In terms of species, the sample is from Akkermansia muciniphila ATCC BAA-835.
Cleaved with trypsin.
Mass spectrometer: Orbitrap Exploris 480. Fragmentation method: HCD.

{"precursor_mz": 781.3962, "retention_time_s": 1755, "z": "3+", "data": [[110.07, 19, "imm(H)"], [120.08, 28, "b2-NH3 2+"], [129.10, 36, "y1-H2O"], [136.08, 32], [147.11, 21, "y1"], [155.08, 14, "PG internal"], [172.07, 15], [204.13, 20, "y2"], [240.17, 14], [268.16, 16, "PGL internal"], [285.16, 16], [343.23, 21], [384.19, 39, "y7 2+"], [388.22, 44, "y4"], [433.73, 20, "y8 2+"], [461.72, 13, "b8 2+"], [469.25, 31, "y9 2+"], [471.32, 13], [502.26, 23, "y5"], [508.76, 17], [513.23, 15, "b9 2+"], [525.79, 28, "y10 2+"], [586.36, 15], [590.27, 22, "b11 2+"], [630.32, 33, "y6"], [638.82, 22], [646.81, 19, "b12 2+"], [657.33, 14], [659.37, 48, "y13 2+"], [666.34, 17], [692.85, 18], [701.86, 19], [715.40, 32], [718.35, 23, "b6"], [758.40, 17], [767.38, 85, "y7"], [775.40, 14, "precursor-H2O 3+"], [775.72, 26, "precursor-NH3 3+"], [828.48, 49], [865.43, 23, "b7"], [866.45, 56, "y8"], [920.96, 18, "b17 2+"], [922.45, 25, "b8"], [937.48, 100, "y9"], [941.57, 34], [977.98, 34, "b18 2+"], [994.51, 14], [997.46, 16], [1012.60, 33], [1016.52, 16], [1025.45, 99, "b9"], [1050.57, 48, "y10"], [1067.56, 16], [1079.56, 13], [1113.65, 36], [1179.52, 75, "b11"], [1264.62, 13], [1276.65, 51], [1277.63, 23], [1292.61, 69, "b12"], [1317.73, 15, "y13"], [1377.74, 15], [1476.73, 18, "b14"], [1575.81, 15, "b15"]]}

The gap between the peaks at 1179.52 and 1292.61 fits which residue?
Peak-to-peak difference 113.09; matches leucine or isoleucine (L/I), residue mass 113.08.

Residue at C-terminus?
Lysine (K).

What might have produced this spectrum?
#1 RVFEEGFGCPGLIAVHQNPSGK [secure, 99%]
Probable co-eluting peptide: KKLDGFNYTYTALLEDKPVK, charge 3, m/z 781.76; its peaks: y3 = 343.23, y5 = 586.36, y6 = 715.40, y7 = 828.48, y8 = 941.57, y9 = 1012.60, b9 = 1067.56, y10 = 1113.65